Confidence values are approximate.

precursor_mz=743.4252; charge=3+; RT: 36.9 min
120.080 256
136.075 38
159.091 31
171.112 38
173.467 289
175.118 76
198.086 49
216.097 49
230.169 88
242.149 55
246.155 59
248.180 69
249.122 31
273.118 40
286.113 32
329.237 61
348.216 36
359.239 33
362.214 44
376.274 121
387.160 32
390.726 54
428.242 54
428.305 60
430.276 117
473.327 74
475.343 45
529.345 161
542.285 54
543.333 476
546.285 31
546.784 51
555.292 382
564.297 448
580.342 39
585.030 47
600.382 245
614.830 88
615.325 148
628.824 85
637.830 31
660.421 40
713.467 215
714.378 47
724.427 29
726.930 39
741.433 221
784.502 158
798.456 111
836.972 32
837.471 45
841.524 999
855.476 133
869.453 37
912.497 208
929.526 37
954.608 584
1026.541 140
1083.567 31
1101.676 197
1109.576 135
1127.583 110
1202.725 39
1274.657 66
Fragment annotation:
175.118 → y1
246.155 → y2
359.239 → y3
430.276 → y4
529.345 → y5
600.382 → y6
713.467 → y7
784.502 → y8
841.524 → y9
954.608 → y10
1101.676 → y11
1202.725 → y12
329.237 → b1
428.305 → b2
543.333 → b3
741.433 → b5
798.456 → b6
855.476 → b7
912.497 → b8
1026.541 → b9
1127.583 → b10
1274.657 → b11
837.471 → b7-H2O
1109.576 → b10-H2O
171.112 → internal LG
198.086 → internal NT-H2O
216.097 → internal NT
242.149 → internal LGA
249.122 → internal TF
273.118 → internal GNT
286.113 → internal GGGN
120.080 → immonium F
230.169 → whole tag
Proposed peptide: (tmt)-VVDPTGGGNTFLGALAVALAR
Match probability: 99%
Modifications: a TMT 6/10/11-plex tag on the N-terminus
Elemental formula: C97[13C]4H167N26[15N]O29
Mass error: +0.5 ppm
Explained intensity: 67%
Bonds covered: 19 of 20
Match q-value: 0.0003
Organism: Chaetomium thermophilum
Measured neutral mass: 2227.254 Da

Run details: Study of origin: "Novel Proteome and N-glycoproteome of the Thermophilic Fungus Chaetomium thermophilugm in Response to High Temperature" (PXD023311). Derived from Thermochaetoides thermophila. Protein cleavage by trypsin. Mass spectrometer Q Exactive Plus, fragmentation HCD.